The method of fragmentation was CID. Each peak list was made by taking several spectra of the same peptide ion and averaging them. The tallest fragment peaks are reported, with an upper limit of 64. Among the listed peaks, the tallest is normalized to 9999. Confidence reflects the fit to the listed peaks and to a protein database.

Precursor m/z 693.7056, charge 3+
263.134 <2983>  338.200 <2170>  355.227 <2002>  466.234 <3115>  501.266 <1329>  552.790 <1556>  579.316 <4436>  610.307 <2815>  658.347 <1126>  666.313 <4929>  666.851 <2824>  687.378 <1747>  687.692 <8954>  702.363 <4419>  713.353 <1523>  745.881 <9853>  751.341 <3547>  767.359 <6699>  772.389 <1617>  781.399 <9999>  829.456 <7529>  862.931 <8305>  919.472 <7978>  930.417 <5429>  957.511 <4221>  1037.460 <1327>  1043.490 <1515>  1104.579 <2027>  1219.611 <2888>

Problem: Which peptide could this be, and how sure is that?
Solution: QILYASAIDFQHLLQYR 99%

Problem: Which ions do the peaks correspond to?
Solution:
- b3-17, 338.200
- b3, 355.227
- y3, 466.234
- b4-17, 501.266
- y8(2+), 552.790
- y4, 579.316
- y9(2+), 610.307
- b6-18, 658.347
- y10(2+), 666.851
- prec-18(3+), 687.692
- y11(2+), 702.363
- y12(2+), 745.881
- y13-18(2+), 772.389
- y13(2+), 781.399
- y6, 829.456
- y14(2+), 862.931
- y15(2+), 919.472
- y7, 957.511
- y8, 1104.579
- y9, 1219.611

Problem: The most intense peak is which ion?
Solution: The peak at m/z 781.399 comes from y13(2+), that is, the last 13 residues (ASAIDFQHLLQYR), charge 2+.

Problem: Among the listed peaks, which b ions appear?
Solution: b3.